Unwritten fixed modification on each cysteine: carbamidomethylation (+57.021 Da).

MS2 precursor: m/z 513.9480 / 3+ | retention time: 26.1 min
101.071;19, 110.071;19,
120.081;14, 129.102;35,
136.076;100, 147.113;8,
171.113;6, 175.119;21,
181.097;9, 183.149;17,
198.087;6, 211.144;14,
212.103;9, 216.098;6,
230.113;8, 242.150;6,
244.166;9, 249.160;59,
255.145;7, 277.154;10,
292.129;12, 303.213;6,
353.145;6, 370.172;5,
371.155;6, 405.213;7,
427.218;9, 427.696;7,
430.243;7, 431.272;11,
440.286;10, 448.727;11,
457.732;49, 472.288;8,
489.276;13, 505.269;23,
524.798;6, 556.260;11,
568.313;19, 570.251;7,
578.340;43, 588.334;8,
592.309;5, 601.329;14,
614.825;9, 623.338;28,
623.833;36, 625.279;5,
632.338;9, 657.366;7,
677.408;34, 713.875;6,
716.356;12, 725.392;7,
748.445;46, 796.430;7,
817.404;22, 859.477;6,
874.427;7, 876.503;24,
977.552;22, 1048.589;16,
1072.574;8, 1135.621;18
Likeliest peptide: LYQSATQAVFQKR (high, 99%)
Chemical formula: C69H110N20O20; Share of listed intensity explained: 62%; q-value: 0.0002; Protein match: Geranylgeranyl transferase type-2 subunit alpha (RABGGTA, Q92696); Position in protein: 27-39; Taxon: Homo sapiens; Neutral mass: 1538.822 Da
Fragment annotation: Imm-Y (136.076); a(2) (249.160); y(6) (748.445); y(4) (578.340); y(11)-NH3²⁺ (623.833); y(5) (677.408); y(11)-H2O²⁺ (623.338); y(7) (876.503); y(8) (977.552); y(1) (175.119); Imm-Q (101.071); y(10)²⁺ (568.313); y(10) (1135.621); y(9) (1048.589); Imm-F (120.081); y(8)²⁺ (489.276); int. YQ (292.129); y(3) (431.272); b(2) (277.154); int. TQ-H2O (212.103); y(11)²⁺ (632.338); int. TQ (230.113); y(7)-NH3²⁺ (430.243); b(3) (405.213); int. AV (171.113); y(7)-NH3 (859.477); y(12)²⁺ (713.875); y(9)²⁺ (524.798); y(2) (303.213); int. QS (216.098); int. QS-H2O (198.087)
Likely also present: KVIQYLAHVASSPK, 3+, precursor 514.30. Ions: y(1) (147.113); y(2) (244.166); y(6) (588.334); y(7) (725.392); y(8) (796.430); y(10) (1072.574)

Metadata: The sample material stems from Homo sapiens. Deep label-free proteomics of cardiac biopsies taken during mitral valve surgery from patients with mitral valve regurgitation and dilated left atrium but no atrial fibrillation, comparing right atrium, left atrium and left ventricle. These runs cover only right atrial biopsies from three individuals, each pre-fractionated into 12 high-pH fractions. Sample details: material: right atrium biopsy; clinical group: mitral valve regurgitation; fraction: 6. Proteolysis was carried out with trypsin. The instrument was Q Exactive, and the fragmentation method was HCD.